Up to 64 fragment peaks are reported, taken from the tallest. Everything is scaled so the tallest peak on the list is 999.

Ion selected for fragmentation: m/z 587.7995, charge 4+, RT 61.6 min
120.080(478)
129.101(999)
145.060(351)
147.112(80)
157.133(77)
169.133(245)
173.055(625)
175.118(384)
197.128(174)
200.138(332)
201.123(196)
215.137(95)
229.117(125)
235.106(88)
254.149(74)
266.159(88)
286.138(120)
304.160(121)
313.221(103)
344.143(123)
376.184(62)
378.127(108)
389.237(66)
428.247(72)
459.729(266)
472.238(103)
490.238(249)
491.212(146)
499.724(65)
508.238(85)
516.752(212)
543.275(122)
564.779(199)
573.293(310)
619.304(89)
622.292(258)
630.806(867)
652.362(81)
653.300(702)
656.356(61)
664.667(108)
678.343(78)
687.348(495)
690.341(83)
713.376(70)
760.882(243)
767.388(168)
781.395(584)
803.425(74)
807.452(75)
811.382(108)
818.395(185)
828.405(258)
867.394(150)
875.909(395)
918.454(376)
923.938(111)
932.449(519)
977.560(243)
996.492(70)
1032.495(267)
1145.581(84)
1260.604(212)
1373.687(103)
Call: (carb)-EIAKLDDFLDLNHKYWER 0.99
Formula: C107H158N28O32
Calculated monoisotopic mass: 2347.1597 Da
Protein's organism: Homo sapiens
Observed mass: 2347.169 Da
Peak assignments: y(1) 175.12; y(2) 304.16; y(3) 490.24; y(4) 653.30; y(5) 781.40; y(6) 918.45; y(6)²⁺ 459.73; y(7) 1032.50; y(7)²⁺ 516.75; y(8) 1145.58; y(8)²⁺ 573.29; y(9) 1260.60; y(9)²⁺ 630.81; y(10) 1373.69; y(10)²⁺ 687.35; y(11)²⁺ 760.88; y(12)²⁺ 818.40; y(13)²⁺ 875.91; y(14)²⁺ 932.45; y(15)²⁺ 996.49; y(15)³⁺ 664.67; b(1) 173.06; b(2) 286.14; b(6) 713.38; b(7) 828.41; y(7)-NH3²⁺ 508.24; y(8)-NH3²⁺ 564.78; y(9)-NH3²⁺ 622.29; y(10)-H2O²⁺ 678.34; y(13)-NH3²⁺ 867.39; y(14)-NH3²⁺ 923.94; b(7)-NH3 811.38; a(1) 145.06; int. AK 200.14; int. LD-CO 201.12; int. LD 229.12; int. HK 266.16; int. IAK 313.22; int. LDD 344.14; int. DFL 376.18; int. DDF 378.13; int. AKLD 428.25; int. KLDD 472.24; int. LDDF 491.21; immonium F 120.08

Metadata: The sample is from Homo sapiens. Experimental condition: clinical group: histologically normal; time: fetal; material: testis; extract: basic reversed-phase peptide fractionation; method: basic reversed-phase fractionation, LTQ Orbitrap Elite; fraction: 24. Digested with trypsin. Spectra were acquired by HCD fragmentation.